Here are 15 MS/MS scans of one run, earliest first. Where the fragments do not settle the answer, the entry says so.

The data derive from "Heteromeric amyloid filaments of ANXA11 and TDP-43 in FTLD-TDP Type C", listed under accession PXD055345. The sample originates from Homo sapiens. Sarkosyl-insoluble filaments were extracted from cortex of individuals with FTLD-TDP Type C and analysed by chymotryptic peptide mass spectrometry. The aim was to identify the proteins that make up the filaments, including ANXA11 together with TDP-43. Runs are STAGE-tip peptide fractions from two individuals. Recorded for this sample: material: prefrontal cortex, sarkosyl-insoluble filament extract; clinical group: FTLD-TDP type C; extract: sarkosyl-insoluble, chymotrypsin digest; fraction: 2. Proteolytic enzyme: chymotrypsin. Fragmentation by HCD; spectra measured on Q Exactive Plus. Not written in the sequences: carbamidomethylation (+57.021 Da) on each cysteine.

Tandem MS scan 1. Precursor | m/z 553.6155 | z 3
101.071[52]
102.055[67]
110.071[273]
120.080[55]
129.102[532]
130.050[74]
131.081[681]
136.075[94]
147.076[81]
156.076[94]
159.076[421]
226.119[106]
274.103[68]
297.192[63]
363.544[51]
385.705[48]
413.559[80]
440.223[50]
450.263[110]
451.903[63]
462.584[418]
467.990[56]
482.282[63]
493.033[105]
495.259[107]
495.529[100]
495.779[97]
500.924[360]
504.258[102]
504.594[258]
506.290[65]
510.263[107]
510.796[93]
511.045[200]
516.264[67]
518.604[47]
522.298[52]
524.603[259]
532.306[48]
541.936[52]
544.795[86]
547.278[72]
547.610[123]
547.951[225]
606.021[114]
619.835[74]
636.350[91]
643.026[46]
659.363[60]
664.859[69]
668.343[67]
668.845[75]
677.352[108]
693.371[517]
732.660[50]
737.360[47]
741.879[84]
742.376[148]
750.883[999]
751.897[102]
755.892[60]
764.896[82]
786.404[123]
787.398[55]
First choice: SADGGAKRQEHLSRF
Assignment confidence: 98%
Ions assigned: y(4) (522.298), y(5) +H (659.363), y(10)^2 (636.350), y(11)^2 +G (664.859), y(12)^2 +G (693.371), y(12)^3 (462.584), y(13)^2 +D (750.883), y(13)^3 (500.924), y(14)^2 +A (786.404), y(14)^3 (524.603), b(2) +SA (159.076), b(3) +D (274.103), y(6)-H2O^2 (385.705), y(13)-H2O^2 (741.879), y(13)-NH3^2 (742.376), a(2) (131.081), prec-H2O^3 (547.610), Q immonium (101.071), E immonium (102.055), H immonium (110.071), F immonium (120.080)

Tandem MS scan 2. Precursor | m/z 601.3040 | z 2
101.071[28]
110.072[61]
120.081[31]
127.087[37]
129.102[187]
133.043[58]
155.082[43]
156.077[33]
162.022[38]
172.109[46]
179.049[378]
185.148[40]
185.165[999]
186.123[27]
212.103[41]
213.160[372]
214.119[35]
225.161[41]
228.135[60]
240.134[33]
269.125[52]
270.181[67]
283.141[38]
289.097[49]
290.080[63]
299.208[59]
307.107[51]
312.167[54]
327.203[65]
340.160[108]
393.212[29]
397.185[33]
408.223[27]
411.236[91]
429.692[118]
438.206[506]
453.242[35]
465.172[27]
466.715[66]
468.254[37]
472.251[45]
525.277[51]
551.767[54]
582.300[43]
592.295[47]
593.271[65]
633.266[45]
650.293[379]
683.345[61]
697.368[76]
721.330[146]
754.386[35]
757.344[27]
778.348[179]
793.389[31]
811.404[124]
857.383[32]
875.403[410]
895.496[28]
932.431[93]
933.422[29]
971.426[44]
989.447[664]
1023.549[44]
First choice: unknown

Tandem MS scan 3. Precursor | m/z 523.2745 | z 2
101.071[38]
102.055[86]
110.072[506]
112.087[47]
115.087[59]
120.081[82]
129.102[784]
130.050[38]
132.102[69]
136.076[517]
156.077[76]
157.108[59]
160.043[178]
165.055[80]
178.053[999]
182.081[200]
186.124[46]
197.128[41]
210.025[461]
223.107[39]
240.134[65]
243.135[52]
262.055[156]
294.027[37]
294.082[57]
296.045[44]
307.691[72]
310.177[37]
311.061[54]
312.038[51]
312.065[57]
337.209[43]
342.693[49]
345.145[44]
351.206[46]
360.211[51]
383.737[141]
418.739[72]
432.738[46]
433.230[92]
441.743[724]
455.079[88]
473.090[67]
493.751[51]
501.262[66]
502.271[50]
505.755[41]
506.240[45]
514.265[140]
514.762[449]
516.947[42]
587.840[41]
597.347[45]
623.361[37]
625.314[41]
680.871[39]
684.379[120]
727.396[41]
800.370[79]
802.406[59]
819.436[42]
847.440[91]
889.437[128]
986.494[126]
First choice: RSITRSYY
Assignment confidence: 90%
Ions assigned: y(1) +Y (182.081), y(2) +Y (345.145), y(6) (802.406), y(7) +S (889.437), b(5)^2 (307.691), b(6)^2 +S (351.206), b(7)^2 +Y (432.738), b(5)-NH3 (597.347), b(6)-NH3 (684.379), b(6)-NH3^2 (342.693), b(7)-NH3 (847.440), prec-H2O^2 (514.265), prec-NH3^2 (514.762), R-NH3 immonium (112.087), Y immonium (136.076)

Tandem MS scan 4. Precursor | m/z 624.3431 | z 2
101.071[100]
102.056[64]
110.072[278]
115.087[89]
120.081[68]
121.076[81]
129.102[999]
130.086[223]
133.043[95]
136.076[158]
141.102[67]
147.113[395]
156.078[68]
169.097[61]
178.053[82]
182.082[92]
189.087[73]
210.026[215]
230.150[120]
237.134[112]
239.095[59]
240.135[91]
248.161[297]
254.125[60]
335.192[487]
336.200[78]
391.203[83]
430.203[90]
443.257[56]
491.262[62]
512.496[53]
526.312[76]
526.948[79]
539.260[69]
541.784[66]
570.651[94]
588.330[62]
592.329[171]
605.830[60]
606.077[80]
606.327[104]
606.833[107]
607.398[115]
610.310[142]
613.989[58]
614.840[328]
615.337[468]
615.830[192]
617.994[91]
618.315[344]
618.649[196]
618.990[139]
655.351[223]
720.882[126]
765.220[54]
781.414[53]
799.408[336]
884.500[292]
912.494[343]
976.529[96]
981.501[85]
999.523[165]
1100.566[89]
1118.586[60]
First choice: unassigned

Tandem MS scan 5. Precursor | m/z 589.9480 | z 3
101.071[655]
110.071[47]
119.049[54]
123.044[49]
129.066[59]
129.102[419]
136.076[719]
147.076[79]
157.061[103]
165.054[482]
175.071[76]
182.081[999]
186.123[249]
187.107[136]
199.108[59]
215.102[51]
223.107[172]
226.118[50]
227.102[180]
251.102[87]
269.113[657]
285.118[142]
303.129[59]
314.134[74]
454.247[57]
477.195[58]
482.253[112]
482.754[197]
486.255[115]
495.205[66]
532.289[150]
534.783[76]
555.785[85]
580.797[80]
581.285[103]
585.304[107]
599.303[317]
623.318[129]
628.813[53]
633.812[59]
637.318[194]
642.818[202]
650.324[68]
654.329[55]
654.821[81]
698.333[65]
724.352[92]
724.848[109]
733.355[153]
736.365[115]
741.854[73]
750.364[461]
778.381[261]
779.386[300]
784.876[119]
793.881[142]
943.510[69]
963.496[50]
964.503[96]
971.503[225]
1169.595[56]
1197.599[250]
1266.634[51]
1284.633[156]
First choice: SSQPGAKRPSNYPESY
Assignment confidence: 90%
Ions assigned: y(1) +Y (182.081), y(2) +S (269.113), y(4) +PE (495.205), y(13)^2 (733.355), b(2) +SS (175.071), b(3) +Q (303.129), b(11)^2 (555.785), b(12)^2 +Y (637.318), b(14)^2 +PE (750.364), b(15)^2 +S (793.881), y(2)-H2O (251.102), y(4)-H2O (477.195), y(13)-H2O^2 (724.352), y(13)-NH3^2 (724.848), b(2)-H2O (157.061), b(3)-H2O (285.118), b(14)-NH3^2 (741.854), b(15)-H2O^2 (784.876), a(2) (147.076), GA internal (129.066), PE-CO internal (199.108), QP internal (226.118), PE internal (227.102), PES internal (314.134), Q immonium (101.071), Y immonium (136.076)

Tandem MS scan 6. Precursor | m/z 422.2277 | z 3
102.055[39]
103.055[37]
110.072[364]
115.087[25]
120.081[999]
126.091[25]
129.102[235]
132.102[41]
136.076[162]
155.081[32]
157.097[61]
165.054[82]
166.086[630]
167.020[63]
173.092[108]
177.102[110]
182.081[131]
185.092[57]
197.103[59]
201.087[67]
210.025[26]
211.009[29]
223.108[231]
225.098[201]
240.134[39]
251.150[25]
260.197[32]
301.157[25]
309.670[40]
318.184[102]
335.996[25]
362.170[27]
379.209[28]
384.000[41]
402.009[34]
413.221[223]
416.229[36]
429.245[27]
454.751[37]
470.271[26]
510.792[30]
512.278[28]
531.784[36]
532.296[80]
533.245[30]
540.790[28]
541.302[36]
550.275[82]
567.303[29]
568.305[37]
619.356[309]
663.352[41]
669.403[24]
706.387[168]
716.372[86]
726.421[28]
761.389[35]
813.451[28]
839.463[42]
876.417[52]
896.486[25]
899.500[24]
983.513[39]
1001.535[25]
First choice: no reliable match

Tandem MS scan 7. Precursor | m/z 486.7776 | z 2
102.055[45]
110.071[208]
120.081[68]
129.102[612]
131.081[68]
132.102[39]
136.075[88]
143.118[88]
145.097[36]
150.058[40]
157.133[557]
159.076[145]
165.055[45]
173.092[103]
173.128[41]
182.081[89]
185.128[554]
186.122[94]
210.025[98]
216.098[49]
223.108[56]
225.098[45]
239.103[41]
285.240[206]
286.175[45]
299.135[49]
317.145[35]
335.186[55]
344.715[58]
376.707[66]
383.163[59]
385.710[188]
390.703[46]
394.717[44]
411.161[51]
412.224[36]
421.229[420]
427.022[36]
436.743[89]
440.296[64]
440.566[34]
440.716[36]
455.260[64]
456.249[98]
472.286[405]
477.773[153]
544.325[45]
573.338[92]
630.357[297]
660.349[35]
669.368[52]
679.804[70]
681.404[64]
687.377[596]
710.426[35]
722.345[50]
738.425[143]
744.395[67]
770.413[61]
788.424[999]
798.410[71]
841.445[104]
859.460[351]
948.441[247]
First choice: IATGGTPRSL
Assignment confidence: 99%
Ions assigned: y(1) +L (132.102), y(4) +PRS (472.286), y(5) +T (573.338), y(6) +G (630.357), y(7) +G (687.377), y(8) +T (788.424), y(8)^2 (394.717), y(9) +A (859.460), b(2) +IA (185.128), b(3) +T (286.175), b(9) (841.445), b(9)^2 (421.229), y(4)-NH3 (455.260), y(7)-H2O (669.368), y(7)-H2O^2 (335.186), y(8)-H2O (770.413), y(8)-H2O^2 (385.710), b(9)-H2O^2 (412.224), a(2) (157.133), prec-H2O^2 (477.773), TG-CO internal (131.081), AT-CO internal (145.097), TG internal (159.076), AT internal (173.092), TGG internal (216.098), TGGT internal (317.145)

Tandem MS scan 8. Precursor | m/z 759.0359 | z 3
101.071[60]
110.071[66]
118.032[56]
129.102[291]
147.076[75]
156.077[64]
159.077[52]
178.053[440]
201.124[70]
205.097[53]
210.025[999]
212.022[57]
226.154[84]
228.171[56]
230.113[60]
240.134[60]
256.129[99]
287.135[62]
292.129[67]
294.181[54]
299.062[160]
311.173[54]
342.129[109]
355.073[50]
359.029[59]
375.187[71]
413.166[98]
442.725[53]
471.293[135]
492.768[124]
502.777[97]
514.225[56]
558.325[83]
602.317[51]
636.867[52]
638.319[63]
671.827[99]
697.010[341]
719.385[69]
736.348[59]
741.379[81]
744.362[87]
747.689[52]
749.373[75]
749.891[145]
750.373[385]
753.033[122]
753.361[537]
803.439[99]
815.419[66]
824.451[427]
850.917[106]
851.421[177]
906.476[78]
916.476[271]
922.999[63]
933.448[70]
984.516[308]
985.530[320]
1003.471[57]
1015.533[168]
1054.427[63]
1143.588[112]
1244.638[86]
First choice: NRQNQSRESLEQAQSRASW
Assignment confidence: 55%
Ions assigned: y(1) +W (205.097), y(2) +S (292.129), y(8) (933.448), b(7)^2 (442.725), b(11)^2 (671.827), prec-H2O^3 (753.033), prec-NH3^3 (753.361), Q immonium (101.071)

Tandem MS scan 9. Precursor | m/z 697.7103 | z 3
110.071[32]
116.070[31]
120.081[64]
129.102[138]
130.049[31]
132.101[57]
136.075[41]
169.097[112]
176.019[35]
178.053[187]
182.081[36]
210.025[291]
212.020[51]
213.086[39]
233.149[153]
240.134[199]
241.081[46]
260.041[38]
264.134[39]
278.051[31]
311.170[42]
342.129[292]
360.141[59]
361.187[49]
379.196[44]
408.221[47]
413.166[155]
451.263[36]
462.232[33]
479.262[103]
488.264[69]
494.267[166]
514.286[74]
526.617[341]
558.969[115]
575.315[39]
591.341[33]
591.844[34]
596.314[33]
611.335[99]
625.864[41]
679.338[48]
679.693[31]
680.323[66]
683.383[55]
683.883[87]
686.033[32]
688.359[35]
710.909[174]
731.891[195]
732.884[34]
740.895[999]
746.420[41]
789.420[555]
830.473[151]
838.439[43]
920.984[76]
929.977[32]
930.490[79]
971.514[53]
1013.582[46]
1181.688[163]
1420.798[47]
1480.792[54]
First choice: VVRKPAQSRLDDDPPPSTL
Assignment confidence: 90%
Ions assigned: y(1) +L (132.101), y(2) +T (233.149), y(5) +PPS (514.286), y(6) +P (611.335), b(11)^2 (625.864), b(12)^2 +D (683.383), b(13) +D (1480.792), b(13)^2 (740.895), b(14)^2 +P (789.420), b(17)^2 +PPS (929.977), b(13)-H2O^2 (731.891), b(17)-H2O^2 (920.984), b(18)-H2O^2 (971.514), PPPS internal (379.196), b(12)^2 isotope (683.883)

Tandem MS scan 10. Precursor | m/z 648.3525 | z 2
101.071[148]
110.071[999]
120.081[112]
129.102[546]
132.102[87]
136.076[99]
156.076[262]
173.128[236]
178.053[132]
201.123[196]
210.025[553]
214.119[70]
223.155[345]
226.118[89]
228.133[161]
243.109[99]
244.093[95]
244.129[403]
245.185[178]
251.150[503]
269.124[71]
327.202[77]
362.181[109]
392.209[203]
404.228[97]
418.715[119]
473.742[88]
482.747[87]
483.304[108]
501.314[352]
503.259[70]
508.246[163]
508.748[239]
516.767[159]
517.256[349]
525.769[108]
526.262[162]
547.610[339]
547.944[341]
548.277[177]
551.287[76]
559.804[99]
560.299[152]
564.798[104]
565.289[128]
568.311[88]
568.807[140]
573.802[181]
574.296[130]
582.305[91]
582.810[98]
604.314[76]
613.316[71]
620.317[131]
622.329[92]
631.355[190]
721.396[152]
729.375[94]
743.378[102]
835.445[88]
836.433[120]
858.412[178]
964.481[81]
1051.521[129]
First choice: unassigned

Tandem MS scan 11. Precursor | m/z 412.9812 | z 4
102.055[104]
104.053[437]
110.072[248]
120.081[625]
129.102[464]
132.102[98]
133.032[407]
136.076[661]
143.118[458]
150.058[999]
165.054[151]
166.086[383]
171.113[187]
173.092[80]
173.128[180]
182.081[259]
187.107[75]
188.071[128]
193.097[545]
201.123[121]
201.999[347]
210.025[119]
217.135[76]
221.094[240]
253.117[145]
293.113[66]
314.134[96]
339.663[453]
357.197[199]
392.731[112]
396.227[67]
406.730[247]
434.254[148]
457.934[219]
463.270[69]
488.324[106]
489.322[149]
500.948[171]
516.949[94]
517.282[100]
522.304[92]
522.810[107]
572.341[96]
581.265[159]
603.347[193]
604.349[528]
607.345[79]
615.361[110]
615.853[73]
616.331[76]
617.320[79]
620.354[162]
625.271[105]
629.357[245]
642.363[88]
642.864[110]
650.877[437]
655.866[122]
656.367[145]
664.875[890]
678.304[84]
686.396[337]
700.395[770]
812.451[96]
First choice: TVSQSLPVLSTLQLY
Assignment confidence: 80%
Ions assigned: y(1) +Y (182.081), b(2) +TV (201.123), b(6) (616.331), b(8) +PV (812.451), a(2) (173.128), Y immonium (136.076)

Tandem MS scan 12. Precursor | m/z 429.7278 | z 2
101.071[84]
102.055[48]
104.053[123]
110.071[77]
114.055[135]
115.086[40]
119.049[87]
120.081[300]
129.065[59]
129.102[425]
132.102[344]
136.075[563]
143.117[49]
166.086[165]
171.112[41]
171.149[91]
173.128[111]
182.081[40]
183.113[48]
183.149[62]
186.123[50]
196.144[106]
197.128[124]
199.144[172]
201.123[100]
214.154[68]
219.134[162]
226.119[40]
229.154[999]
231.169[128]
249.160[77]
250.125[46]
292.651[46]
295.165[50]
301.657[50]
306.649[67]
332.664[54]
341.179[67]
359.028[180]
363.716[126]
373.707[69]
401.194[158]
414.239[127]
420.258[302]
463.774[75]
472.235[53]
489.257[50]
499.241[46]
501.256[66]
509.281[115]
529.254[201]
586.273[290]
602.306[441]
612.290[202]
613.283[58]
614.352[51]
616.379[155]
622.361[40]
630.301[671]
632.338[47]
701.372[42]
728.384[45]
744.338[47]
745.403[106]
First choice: (ac)-AMRQTPL
Assignment confidence: 98%
Ions assigned: y(1) +L (132.102), y(2) +P (229.154), y(6) (745.403), b(1) +(ac)-A (114.055), b(3) +MR (401.194), b(4) +Q (529.254), b(5) +T (630.301), b(5)-H2O (612.290), b(5)-H2O^2 (306.649), a(4) (501.256), a(5) (602.306), Q immonium (101.071), M immonium (104.053)

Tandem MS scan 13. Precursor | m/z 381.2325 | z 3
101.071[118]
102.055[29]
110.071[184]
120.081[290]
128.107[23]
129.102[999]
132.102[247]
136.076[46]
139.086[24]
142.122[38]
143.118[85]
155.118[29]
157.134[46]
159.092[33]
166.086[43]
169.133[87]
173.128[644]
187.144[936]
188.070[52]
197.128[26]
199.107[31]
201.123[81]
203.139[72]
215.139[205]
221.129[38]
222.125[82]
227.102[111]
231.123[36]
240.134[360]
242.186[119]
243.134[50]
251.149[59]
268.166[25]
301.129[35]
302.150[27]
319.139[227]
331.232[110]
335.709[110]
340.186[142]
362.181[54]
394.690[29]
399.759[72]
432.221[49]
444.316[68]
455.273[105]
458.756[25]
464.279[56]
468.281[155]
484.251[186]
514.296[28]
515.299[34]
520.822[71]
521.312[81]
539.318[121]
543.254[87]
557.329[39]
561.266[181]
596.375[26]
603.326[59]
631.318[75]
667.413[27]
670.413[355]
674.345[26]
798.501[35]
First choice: TLEKPELKAL
Assignment confidence: 99%
Ions assigned: y(1) +L (132.102), y(2) +A (203.139), y(3) +K (331.232), y(4) +L (444.316), y(6) +PE (670.413), y(6)^2 (335.709), y(7) +K (798.501), y(7)^2 (399.759), y(8)^2 +E (464.279), y(9)^2 +L (520.822), b(2) +TL (215.139), y(8)-H2O^2 (455.273), b(2)-H2O (197.128), a(2) (187.144), PEL internal (340.186), LEKP internal (468.281), PELKA internal (539.318), E immonium (102.055)

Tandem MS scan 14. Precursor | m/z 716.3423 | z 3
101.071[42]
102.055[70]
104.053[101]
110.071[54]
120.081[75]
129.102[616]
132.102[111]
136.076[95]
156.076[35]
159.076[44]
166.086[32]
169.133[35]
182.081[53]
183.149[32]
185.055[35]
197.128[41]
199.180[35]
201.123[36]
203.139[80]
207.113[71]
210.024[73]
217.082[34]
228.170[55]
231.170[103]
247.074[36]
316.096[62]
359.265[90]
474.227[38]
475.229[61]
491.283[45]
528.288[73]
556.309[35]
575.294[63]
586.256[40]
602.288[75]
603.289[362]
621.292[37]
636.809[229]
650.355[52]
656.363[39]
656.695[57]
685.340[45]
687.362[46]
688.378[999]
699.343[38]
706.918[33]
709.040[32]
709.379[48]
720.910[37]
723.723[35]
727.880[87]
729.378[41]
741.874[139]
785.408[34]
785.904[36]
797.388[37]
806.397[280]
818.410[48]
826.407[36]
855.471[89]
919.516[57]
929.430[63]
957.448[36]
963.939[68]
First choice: RTAAQKAQEACGPLEMDSAL
Assignment confidence: 90%
Ions assigned: y(1) +L (132.102), y(2) +A (203.139), b(5) (528.288), b(8) +KAQ (855.471), b(12)^2 (636.809), b(13)^2 +P (685.340), b(14)^2 +L (741.874), b(15)^2 +E (806.397), b(17)^2 +MD (929.430), b(15)-H2O^2 (797.388), b(18)-H2O^2 (963.939), PLEMD internal (586.256), Q immonium (101.071), E immonium (102.055), M immonium (104.053)

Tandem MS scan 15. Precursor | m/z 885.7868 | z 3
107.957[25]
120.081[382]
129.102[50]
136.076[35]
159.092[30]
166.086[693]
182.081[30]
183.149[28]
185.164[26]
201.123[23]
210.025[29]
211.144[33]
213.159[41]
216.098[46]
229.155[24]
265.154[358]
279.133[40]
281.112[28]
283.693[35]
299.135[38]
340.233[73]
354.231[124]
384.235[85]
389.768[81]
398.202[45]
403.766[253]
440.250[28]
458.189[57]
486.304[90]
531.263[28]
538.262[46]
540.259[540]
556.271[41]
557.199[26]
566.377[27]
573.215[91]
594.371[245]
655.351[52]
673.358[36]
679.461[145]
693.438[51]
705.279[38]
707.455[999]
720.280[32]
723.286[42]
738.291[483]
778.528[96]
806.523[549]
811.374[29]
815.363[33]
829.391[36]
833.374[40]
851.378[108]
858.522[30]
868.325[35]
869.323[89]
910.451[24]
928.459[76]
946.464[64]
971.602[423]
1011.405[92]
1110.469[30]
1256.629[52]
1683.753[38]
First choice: no reliable match